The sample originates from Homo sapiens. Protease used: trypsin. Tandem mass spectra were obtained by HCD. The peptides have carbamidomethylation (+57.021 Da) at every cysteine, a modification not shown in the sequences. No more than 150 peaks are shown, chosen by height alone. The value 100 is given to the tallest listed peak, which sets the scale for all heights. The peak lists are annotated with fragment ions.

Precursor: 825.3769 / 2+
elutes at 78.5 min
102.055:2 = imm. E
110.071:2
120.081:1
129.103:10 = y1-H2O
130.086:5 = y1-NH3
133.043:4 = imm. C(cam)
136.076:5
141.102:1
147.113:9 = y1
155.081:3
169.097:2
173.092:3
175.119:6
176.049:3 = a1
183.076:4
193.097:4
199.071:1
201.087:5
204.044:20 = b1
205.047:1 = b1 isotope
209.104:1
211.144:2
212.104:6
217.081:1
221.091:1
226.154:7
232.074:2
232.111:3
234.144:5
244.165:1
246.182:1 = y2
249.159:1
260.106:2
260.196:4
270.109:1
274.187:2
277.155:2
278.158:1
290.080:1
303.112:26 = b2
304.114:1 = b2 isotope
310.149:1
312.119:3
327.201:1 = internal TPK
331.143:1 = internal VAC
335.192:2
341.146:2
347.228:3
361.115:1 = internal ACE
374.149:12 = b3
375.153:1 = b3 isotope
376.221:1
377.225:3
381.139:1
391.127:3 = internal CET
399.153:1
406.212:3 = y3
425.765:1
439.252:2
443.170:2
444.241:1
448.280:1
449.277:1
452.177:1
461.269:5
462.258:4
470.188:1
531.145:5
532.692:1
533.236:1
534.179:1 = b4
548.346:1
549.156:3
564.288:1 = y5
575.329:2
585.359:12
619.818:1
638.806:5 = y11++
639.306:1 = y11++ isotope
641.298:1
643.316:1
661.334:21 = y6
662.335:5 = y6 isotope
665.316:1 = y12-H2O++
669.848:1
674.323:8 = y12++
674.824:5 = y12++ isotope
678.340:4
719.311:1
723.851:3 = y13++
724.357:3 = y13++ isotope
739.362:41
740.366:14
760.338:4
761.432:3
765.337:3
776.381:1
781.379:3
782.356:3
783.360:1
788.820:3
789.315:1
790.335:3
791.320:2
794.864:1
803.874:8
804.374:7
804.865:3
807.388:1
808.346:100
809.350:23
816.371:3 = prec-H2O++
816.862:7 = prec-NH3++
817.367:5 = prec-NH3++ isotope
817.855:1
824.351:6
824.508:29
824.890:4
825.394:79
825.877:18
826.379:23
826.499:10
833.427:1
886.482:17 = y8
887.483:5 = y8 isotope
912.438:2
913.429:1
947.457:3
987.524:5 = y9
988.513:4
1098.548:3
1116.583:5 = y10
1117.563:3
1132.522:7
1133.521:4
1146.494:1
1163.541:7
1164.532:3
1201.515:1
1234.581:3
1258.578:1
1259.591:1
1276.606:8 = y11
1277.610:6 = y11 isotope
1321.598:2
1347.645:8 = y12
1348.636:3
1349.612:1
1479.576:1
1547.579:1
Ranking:
1) [Carbamyl]-CVACETPKPGTCVK, probability 0.99
Elemental formula: C66H112N20O23S3
Monoisotopic mass: 1648.7371 Da
Mass error: +1.3 ppm
Intensity explained: 28%
Backbone bonds with an ion: 11 of 13
Protein: Nuclear pore complex protein Nup153 (NUP153, P49790)
Location: 742-755
Species: Homo sapiens
Measured neutral mass: 1648.739 Da
Residues the ladder does not order: P7-K8, G10-T11